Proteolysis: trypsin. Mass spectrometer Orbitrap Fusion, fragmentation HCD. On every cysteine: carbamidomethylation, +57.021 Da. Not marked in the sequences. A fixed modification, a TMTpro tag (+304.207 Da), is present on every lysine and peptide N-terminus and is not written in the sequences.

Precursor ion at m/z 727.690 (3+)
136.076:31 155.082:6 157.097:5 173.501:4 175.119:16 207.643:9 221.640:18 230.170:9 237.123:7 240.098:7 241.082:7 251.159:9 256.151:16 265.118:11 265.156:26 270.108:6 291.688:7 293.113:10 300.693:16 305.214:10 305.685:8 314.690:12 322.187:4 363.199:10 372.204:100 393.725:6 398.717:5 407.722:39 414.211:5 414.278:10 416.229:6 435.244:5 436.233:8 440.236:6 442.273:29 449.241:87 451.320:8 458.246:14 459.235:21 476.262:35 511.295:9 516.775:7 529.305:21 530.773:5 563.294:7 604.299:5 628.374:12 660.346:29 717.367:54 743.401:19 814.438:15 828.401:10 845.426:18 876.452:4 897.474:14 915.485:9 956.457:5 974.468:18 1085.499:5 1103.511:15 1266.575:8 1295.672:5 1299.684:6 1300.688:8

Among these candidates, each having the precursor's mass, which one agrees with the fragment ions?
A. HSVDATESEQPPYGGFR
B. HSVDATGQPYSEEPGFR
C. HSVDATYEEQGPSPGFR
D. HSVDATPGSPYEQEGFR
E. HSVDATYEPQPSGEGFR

Answer: C (HSVDATYEEQGPSPGFR).

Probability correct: 99%
Assigned peaks: immonium Y 136.076, int GP 155.082, y1 175.119, b1^2+ 221.640, int TY-CO 237.123, b2-H2O^2+ 256.151, int TY 265.118, b2^2+ 265.156, int YE 293.113, intact tag 305.214, b3-H2O^2+ 305.685, b3^2+ 314.690, y2 322.187, b4-H2O^2+ 363.199, b4^2+ 372.204, b5-H2O^2+ 398.717, b5^2+ 407.722, y8-H2O^2+ 414.211, a1 414.278, b1 442.273, b6-H2O^2+ 449.241, b6^2+ 458.246, y4-NH3 459.235, y4 476.262, b2-H2O 511.295, b2 529.305, b7-H2O^2+ 530.773, y5 563.294, b8^2+ 604.299, b3 628.374, y6 660.346, y7 717.367, b4 743.401, b5 814.438, y8-NH3 828.401, y8 845.426, b6-H2O 897.474, b6 915.485, y9-H2O 956.457, y9 974.468, y10-H2O 1085.499, y10 1103.511, y11 1266.575